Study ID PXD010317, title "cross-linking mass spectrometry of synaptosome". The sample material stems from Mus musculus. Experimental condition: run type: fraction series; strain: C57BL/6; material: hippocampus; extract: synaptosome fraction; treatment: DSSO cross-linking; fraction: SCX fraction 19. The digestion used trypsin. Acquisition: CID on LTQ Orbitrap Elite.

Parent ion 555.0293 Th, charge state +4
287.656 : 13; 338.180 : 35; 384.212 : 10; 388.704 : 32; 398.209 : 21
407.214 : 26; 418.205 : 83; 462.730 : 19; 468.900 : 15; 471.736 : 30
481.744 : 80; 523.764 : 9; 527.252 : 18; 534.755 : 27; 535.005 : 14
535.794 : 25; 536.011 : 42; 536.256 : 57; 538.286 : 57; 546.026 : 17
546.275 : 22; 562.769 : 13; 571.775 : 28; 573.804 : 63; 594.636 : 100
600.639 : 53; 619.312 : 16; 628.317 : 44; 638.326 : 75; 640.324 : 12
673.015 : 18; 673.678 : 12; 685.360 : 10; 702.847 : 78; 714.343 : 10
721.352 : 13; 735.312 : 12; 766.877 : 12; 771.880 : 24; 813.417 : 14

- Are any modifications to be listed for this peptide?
  Modifications to report: none.

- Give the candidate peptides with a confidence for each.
  ARAASLDGAEEALWTTRADGR
Estimated probability: 99%
Lower-ranked matches: none

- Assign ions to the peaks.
  y5 2+ 287.656; y6 2+ 338.180; y7 2+ 388.704; b9-H2O 2+ 398.209; b9 2+ 407.214; y4 418.205; b10-H2O 2+ 462.730; y12 3+ 468.900; b10 2+ 471.736; y8 2+ 481.744; b11-H2O 2+ 527.252; b11 2+ 536.256; y9 2+ 538.286; b12-H2O 2+ 562.769; b12 2+ 571.775; y10 2+ 573.804; b17 3+ 600.639; b13-H2O 2+ 619.312; b13 2+ 628.317; y11 2+ 638.326; b7 685.360; y12 2+ 702.847; b14 2+ 721.352; y14 2+ 766.877; b15 2+ 771.880; b9 813.417

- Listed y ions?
  y4, y5, y6, y7, y8, y9, y10, y11, y12 and y14.